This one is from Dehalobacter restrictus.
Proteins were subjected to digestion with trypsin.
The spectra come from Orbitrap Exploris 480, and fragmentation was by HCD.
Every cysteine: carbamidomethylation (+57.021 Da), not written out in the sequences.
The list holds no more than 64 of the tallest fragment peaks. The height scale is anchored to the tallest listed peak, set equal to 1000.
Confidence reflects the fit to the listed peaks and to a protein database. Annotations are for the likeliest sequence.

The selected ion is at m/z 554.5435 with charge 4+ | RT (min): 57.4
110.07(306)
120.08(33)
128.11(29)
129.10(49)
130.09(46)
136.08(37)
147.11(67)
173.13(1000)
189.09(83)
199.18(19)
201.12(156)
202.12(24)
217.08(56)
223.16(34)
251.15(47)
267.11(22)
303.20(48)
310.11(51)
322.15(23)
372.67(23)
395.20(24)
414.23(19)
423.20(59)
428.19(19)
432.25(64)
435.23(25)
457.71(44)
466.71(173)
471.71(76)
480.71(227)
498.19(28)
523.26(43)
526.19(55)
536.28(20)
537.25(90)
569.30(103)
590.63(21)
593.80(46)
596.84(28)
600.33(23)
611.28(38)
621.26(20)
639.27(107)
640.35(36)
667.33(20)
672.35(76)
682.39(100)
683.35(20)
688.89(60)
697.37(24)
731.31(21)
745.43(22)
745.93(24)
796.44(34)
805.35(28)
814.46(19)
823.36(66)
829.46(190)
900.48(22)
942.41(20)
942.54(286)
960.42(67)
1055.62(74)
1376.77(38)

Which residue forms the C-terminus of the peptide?
K (lysine).

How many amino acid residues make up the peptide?
Number of residues: 20.

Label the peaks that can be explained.
147.11 = y1 | 303.20 = y3 | 432.25 = y4 | 569.30 = y5 | 682.39 = y6 | 829.46 = y7 | 942.54 = y8 | 1055.62 = y9 | 596.84 = y10++ | 1376.77 = y12 | 688.89 = y12++ | 745.43 = y13++ | 600.33 = y16+++ | 672.35 = y18+++ | 201.12 = b2 | 129.10 = y1-H2O | 130.09 = y1-NH3 | 414.23 = y4-H2O | 173.13 = a2 | 189.09 = internal-SE-CO | 217.08 = internal-SE | 223.16 = internal-HL-CO | 251.15 = internal-HL | 267.11 = internal-HE | 310.11 = internal-GDH | 322.15 = internal-PSH | 423.20 = internal-GDHL | 435.23 = internal-HLPS | 110.07 = imm H | 120.08 = imm F | 745.93 = y13++ isotope

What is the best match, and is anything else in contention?
SLSEGDHLPSHILFLHEGVK - 99%

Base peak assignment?
m/z 173.13 is a2: the first 2 residues (SL), charge 1+, minus CO.

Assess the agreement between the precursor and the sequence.
Calculated m/z 554.5431 implies an error of +0.7 ppm.